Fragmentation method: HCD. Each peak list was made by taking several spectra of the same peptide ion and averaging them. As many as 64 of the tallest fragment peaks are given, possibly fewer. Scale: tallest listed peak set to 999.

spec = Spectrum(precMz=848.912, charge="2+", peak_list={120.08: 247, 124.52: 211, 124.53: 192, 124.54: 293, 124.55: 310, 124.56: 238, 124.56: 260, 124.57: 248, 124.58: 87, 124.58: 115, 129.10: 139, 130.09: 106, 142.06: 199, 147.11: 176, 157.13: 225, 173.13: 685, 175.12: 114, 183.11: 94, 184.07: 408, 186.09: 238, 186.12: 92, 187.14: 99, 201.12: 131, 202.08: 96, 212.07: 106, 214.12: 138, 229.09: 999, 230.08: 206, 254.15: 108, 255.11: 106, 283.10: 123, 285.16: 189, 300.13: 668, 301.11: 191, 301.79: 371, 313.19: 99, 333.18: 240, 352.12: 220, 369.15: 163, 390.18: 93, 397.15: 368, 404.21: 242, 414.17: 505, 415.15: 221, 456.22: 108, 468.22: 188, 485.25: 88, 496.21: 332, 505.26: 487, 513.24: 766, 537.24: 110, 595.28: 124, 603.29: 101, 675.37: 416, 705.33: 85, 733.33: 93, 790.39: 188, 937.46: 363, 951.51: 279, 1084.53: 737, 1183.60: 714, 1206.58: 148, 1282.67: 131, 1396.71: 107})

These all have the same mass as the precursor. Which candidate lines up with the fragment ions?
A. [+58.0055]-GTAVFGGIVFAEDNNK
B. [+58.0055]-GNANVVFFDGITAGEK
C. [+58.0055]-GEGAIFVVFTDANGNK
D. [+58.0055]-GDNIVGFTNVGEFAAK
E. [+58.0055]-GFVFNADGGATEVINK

Answer: B ([+58.0055]-GNANVVFFDGITAGEK).

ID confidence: 99%
Interpreted peaks: {"Imm-F": 120.08, "y1-H2O": 129.10, "y1-NH3": 130.09, "y1": 147.11, "a2": 202.08, "b2-H2O": 212.07, "b2": 230.08, "b3-H2O": 283.10, "int ANV": 285.16, "int NAN": 300.13, "b3": 301.11, "int NVV": 313.19, "y3": 333.18, "b4-H2O": 397.15, "y4": 404.21, "b4": 415.15, "b5-H2O": 496.21, "y5": 505.26, "b6-H2O": 595.28, "y7": 675.37, "y8": 790.39, "y9": 937.46, "y10": 1084.53, "y11": 1183.60, "y12": 1282.67, "y13": 1396.71}